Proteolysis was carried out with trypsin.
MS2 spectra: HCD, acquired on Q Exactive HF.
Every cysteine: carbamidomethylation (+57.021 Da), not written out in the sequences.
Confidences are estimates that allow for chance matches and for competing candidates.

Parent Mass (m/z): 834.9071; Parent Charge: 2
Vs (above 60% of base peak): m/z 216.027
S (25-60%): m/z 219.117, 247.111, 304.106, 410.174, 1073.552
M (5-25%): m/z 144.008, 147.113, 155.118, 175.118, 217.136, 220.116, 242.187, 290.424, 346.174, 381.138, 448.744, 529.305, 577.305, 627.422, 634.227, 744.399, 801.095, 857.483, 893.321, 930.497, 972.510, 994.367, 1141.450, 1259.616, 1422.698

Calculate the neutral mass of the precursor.
1667.800 Da [(m/z − 1.00728) × 2].

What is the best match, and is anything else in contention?
* M[Oxidation]VYWTDISQPSIGR (confidence 99%)

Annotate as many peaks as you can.
175.12 y1; 219.12 a2; 247.11 b2; 346.17 b3-CH4SO; 410.17 b3; 529.31 y5; 744.40 y7; 857.48 y8; 972.51 y9; 1073.55 y10; 1422.70 y12

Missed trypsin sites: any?
No site was missed.

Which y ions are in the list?
y1, y5, y7, y8, y9, y10 and y12.